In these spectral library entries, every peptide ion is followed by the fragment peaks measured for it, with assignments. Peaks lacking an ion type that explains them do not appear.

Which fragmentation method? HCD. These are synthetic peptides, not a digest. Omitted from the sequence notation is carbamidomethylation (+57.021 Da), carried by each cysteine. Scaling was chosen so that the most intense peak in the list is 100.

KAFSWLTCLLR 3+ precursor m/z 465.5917
120.081 29 immonium F
133.043 9 immonium C(cam)
158.092 8 y1-NH3
159.092 39 immonium W
175.119 55 y1
183.113 6 b2-NH3
191.119 11 internal AF-CO
200.138 7 b2
219.112 9 internal AF
246.125 22 internal SW-CO
262.085 15 internal TC
271.177 12 y2-NH3
274.120 17 internal SW
288.203 27 y2
329.197 9 b3-H2O
347.208 9 b3
375.170 10 internal LTC
384.259 8 y3-NH3
401.286 40 y3
416.229 13 b4-H2O
421.187 7 internal FSW
434.241 8 b4
544.287 8 y4-NH3
561.318 82 y4
602.309 16 b5-H2O
620.319 33 b5
662.364 100 y5
757.440 19 y6-H2O
775.446 10 y6
1030.552 9 y8-H2O
Match confidence: 0.99

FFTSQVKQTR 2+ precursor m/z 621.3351
120.080 5 immonium F
175.119 6 y1
267.150 20 a2
276.165 4 y2
295.144 15 b2
396.190 7 b3
404.225 13 y3
423.746 14 y7++
474.267 60 y8++
532.324 22 y4
547.801 18 y9++
593.275 7 b5-H2O
611.282 8 b5
612.323 100 prec-H2O++
631.390 18 y5
692.344 4 b6-H2O
710.347 9 b6
759.447 11 y6
846.477 14 y7
947.531 31 y8
966.499 3 b8
Match confidence: 0.99